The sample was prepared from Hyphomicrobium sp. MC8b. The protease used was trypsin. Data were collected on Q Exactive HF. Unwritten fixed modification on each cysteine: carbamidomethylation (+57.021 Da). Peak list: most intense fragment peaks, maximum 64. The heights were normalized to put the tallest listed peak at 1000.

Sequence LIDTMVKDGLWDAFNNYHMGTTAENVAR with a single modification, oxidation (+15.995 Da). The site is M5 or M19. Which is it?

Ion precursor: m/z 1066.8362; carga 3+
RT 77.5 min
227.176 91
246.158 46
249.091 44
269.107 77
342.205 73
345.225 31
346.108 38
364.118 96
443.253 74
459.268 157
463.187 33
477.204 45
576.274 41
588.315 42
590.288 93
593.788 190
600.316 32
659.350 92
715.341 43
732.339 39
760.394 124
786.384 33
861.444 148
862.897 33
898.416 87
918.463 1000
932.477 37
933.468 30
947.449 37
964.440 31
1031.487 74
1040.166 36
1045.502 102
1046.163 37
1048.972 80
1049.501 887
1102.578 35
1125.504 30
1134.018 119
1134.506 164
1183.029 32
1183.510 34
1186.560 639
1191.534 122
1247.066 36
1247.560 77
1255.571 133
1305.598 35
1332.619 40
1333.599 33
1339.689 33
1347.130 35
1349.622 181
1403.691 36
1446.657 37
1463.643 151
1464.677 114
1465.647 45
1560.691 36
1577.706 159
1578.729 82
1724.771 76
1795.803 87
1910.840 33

M5, not M19, is consistent with y11++ at 593.788, y10+ at 1049.501 and y11+ at 1186.560. The modification sits at M5, so the peptide is LIDTM[+15.9949]VKDGLWDAFNNYHMGTTAENVAR.

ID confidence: firm
Peak identities:
b2+ 227.18
y2+ 246.16
internal TM[+15.9949] 249.09
internal HM 269.11
b3+ 342.21
y3+ 345.23
internal DTM[+15.9949]-H2O 346.11
internal DTM[+15.9949] 364.12
b4+ 443.25
y4+ 459.27
internal DTM[+15.9949]V 463.19
internal IDTM[+15.9949] 477.20
y5+ 588.32
b5+ 590.29
y11++ 593.79
y6+ 659.35
y13++ 732.34
y7+ 760.39
y8+ 861.44
y15++ 862.90
y16++ 898.42
y9+ 918.46
b8+ 932.48
y10-H2O+ 1031.49
precursor-CH4SO+++ 1045.50
y18++ 1048.97
y10+ 1049.50
b10+ 1102.58
y20-NH3++ 1125.50
y20++ 1134.02
y21-NH3++ 1183.03
y11+ 1186.56
y21++ 1191.53
y22-NH3++ 1247.07
y22-NH3++ iso1 1247.56
y22++ 1255.57
y12-NH3+ 1332.62
b12-CH4SO+ 1339.69
y12+ 1349.62
b12+ 1403.69
y13-NH3+ 1446.66
y13+ 1463.64
y14-NH3+ 1560.69
y14+ 1577.71
y15+ 1724.77
y16+ 1795.80
y17+ 1910.84